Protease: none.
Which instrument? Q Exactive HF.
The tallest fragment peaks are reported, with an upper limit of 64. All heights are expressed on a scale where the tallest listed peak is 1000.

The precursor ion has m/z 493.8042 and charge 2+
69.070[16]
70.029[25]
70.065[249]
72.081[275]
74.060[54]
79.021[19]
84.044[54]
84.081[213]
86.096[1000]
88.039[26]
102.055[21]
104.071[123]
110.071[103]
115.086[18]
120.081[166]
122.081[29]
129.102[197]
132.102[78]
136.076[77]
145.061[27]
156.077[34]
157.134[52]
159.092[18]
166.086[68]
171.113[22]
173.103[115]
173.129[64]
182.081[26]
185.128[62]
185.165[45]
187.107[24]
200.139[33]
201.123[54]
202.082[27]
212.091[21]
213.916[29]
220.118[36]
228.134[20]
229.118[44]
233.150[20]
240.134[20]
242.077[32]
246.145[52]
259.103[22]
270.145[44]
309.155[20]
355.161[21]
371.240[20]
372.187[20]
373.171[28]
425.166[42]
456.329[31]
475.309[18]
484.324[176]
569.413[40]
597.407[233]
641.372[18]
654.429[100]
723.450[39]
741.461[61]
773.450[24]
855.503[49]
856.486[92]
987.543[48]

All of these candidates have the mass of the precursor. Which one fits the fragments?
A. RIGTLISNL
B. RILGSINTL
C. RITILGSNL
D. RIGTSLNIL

Candidate C, RITILGSNL. Matched b and y ion counts: 6 for A, 3 for B, 8 for C and 2 for D.

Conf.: high
Peak annotations: 74.06 = imm(T); 86.10 = imm(L/I); 132.10 = y1; 228.13 = y2-H2O; 229.12 = y2-NH3; 246.15 = y2; 259.10 = int(GSN); 371.24 = b3; 372.19 = y4-H2O; 373.17 = y4-NH3; 456.33 = a4; 484.32 = b4; 569.41 = a5; 597.41 = b5; 654.43 = b6; 723.45 = b7-H2O; 741.46 = b7; 855.50 = b8